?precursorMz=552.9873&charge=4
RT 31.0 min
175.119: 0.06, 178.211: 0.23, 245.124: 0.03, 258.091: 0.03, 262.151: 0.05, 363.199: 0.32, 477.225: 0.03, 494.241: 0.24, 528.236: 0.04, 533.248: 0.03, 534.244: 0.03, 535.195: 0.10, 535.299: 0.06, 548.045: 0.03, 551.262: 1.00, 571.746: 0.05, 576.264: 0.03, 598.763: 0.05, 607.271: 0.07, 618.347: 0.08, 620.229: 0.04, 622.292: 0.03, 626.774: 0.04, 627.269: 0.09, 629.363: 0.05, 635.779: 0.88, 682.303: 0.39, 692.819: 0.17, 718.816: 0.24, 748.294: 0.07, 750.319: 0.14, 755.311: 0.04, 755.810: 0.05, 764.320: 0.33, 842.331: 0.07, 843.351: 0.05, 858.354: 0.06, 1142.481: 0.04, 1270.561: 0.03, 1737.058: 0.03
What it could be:
* KEDSC[Carbamidomethyl]QLGHSAGPC[Carbamidomethyl]MGMTSR [almost certain, 99%]
Elemental formula: C85H141N29O32S4 | Calculated monoisotopic mass: 2207.9180 Da | Precursor error: +0.9 ppm | Explained intensity: 76% | Bonds covered: 13 of 19 | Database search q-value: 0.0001 | Measured neutral mass: 2207.920 Da | Residues whose order the peaks leave open: K1-C5, L7-H9
Ion assignments:
- 175.119: y(1)
- 262.151: y(2)
- 363.199: y(3)
- 494.241: y(4)
- 551.262: y(5)
- 682.303: y(6)
- 842.331: y(7)
- 620.229: b(5)
- 748.294: b(6)
- 528.236: b(9)++
- 1142.481: b(10)
- 571.746: b(10)++
- 607.271: b(11)++
- 1270.561: b(12)
- 635.779: b(12)++
- 764.320: b(14)++
- 858.354: b(16)++
- 245.124: y(2)-NH3
- 533.248: y(5)-H2O
- 598.763: b(11)-NH3++
- 626.774: b(12)-H2O++
- 627.269: b(12)-NH3++
- 755.311: b(14)-H2O++
- 755.810: b(14)-NH3++
- 258.091: PC[Carbamidomethyl] internal

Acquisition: Sample from Macaca mulatta. Sample conditions: material: depleted plasma; health: cortical injury of primary motor cortex; time: 14 days after injury (before second infusion). Proteolytic enzyme: trypsin. For these measurements the instrument was Orbitrap Fusion Lumos and fragmentation was done by HCD.